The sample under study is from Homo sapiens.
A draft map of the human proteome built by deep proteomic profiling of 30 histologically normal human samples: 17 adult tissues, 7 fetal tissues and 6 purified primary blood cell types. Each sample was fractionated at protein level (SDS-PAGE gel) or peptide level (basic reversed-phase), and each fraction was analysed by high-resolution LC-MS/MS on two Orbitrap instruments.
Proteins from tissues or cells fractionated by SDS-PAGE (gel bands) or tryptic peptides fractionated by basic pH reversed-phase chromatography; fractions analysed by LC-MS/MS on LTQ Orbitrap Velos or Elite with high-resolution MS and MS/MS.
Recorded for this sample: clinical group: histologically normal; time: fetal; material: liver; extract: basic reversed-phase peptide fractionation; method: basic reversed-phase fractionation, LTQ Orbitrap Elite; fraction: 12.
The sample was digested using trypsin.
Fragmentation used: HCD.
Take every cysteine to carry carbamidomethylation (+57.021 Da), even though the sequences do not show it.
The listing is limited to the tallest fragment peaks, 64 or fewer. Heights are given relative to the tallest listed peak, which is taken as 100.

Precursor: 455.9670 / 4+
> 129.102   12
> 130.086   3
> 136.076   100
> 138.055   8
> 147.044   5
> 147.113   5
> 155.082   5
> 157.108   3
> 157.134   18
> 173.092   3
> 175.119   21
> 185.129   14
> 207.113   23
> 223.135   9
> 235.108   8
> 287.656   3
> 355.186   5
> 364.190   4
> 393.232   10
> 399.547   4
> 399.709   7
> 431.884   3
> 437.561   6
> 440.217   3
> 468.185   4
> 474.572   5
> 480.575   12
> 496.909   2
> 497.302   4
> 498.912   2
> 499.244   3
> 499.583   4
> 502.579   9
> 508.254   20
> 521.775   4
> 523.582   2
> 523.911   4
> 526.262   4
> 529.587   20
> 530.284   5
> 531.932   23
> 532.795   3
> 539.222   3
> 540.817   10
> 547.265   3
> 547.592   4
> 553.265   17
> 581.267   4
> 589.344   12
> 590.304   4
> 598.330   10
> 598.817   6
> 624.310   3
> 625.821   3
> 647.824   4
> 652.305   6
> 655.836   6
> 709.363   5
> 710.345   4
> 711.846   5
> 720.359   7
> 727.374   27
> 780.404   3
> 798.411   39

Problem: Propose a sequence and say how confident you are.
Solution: YAM[+15.9949]ENHSLREENRR
Estimated confidence: 99%

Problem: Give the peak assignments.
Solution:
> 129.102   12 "n/a"
> 130.086   3 "n/a"
> 136.076   100 "imm(Y)"
> 138.055   8 "n/a"
> 147.044   5 "n/a"
> 147.113   5 "n/a"
> 155.082   5 "n/a"
> 157.108   3 "y1-H2O"
> 157.134   18 "n/a"
> 173.092   3 "n/a"
> 175.119   21 "y1"
> 185.129   14 "n/a"
> 207.113   23 "a2"
> 223.135   9 "y3^2"
> 235.108   8 "b2"
> 287.656   3 "y4^2"
> 355.186   5 "n/a"
> 364.190   4 "n/a"
> 393.232   10 "n/a"
> 399.547   4 "y9^3"
> 399.709   7 "n/a"
> 431.884   3 "n/a"
> 437.561   6 "y10^3"
> 440.217   3 "n/a"
> 468.185   4 "internal ENHS"
> 474.572   5 "n/a"
> 480.575   12 "y11^3"
> 496.909   2 "n/a"
> 497.302   4 "n/a"
> 498.912   2 "n/a"
> 499.244   3 "n/a"
> 499.583   4 "n/a"
> 502.579   9 "n/a"
> 508.254   20 "n/a"
> 521.775   4 "y8-NH3^2"
> 523.582   2 "n/a"
> 523.911   4 "n/a"
> 526.262   4 "n/a"
> 529.587   20 "y12^3"
> 530.284   5 "y8^2"
> 531.932   23 "n/a"
> 532.795   3 "n/a"
> 539.222   3 "n/a"
> 540.817   10 "n/a"
> 547.265   3 "n/a"
> 547.592   4 "n/a"
> 553.265   17 "y13^3"
> 581.267   4 "n/a"
> 589.344   12 "n/a"
> 590.304   4 "y9-NH3^2"
> 598.330   10 "n/a"
> 598.817   6 "y9^2"
> 624.310   3 "n/a"
> 625.821   3 "n/a"
> 647.824   4 "n/a"
> 652.305   6 "n/a"
> 655.836   6 "y10^2"
> 709.363   5 "n/a"
> 710.345   4 "n/a"
> 711.846   5 "y11-NH3^2"
> 720.359   7 "y11^2"
> 727.374   27 "n/a"
> 780.404   3 "n/a"
> 798.411   39 "n/a"

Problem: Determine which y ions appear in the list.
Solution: y1, y3, y4, y8, y9, y10, y11, y12 and y13.

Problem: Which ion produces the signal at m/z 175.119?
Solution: You are looking at y1 at m/z 175.119, which corresponds to the last residue (R), charge 1+.

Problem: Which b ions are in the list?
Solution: b2.